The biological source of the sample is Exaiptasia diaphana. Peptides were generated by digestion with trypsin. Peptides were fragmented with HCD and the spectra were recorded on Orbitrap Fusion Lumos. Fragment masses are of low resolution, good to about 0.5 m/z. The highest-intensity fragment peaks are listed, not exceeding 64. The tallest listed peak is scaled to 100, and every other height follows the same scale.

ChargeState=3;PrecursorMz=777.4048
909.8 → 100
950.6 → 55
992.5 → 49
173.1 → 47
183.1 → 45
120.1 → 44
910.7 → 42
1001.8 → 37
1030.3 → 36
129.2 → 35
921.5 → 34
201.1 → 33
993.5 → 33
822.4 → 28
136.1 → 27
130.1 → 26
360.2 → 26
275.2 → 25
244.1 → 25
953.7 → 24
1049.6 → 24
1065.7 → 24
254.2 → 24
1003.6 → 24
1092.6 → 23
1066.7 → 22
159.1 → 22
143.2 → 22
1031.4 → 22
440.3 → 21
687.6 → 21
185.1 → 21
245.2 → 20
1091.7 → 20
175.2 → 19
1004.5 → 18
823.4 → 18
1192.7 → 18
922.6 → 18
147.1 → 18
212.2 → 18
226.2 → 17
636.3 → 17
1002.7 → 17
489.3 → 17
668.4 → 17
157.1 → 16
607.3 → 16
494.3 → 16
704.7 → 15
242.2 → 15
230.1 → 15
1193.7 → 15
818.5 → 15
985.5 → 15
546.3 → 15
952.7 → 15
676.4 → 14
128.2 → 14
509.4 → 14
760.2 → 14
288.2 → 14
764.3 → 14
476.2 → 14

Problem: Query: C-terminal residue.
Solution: Lysine [K].

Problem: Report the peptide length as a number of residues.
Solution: The peptide has 21 residues.

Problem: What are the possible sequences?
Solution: VTAGPSPNLDWTVAVE[Carbamidomethyl]FVDKK [high, 85%]

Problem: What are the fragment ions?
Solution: 120.1 -> imm(F) | 129.2 -> y1-H2O | 147.1 -> y1 | 159.1 -> imm(W) | 173.1 -> a2 | 183.1 -> b2-H2O | 201.1 -> b2 | 244.1 -> a3 | 254.2 -> b3-H2O | 275.2 -> y2 | 489.3 -> y4 | 546.3 -> y9 2+ | 636.3 -> y5 | 668.4 -> y17 3+ | 822.4 -> y6 | 823.4 -> y6 isotope | 909.8 -> y15 2+ | 921.5 -> y7 | 922.6 -> y7 isotope | 992.5 -> y8 | 993.5 -> y8 isotope | 1001.8 -> y17 2+ | 1030.3 -> y18 2+ | 1065.7 -> y19 2+ | 1091.7 -> y9 | 1092.6 -> b20 2+ | 1192.7 -> y10 | 1193.7 -> y10 isotope